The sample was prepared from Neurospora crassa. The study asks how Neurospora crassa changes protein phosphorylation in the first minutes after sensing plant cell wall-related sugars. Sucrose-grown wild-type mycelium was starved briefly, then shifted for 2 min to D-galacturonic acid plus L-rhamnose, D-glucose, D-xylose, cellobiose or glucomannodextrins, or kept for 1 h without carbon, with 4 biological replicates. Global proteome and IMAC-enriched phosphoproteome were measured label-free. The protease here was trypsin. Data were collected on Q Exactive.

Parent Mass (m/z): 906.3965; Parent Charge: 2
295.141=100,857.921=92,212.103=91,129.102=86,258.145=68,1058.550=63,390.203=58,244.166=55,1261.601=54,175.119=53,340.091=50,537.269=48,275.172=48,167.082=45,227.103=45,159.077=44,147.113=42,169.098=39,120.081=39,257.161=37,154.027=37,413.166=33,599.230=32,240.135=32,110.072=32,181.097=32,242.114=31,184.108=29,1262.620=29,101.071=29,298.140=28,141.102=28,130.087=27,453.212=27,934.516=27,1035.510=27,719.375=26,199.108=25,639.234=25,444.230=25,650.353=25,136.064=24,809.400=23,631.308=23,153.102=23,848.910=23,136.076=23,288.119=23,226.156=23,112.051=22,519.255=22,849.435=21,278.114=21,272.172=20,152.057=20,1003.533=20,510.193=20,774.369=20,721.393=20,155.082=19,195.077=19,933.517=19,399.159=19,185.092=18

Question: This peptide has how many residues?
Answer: 16 residues in total.

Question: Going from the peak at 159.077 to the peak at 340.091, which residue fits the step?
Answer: The distance between the peaks is 181.014, which fits the residue mass of threonine (T) with phosphorylation, 181.014.

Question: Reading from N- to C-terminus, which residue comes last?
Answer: Lysine, i.e. K.

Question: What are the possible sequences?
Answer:
1) TGT(+79.97)PNPEADQALFDQK 0.98

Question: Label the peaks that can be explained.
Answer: 101.071 is imm(Q), 120.081 is imm(F), 129.102 is y1-H2O, 130.087 is y1-NH3, 147.113 is y1, 159.077 is b2, 242.114 is b3-H3PO4, 257.161 is y2-H2O, 258.145 is y2-NH3, 275.172 is y2, 298.140 is int. PEA, 340.091 is b3, 390.203 is y3, 413.166 is int. PEAD, 453.212 is b5-H3PO4, 519.255 is y4-H2O, 537.269 is y4, 631.308 is y11²⁺, 650.353 is y5, 721.393 is y6, 1035.510 is y9, 1261.601 is y11

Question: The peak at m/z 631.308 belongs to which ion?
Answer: That peak, m/z 631.308, is y11²⁺: the last 11 residues (PEADQALFDQK), charge 2+.

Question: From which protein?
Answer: CCHC-type domain-containing protein (NCU00483, Q7RWU4), residues 66 to 81.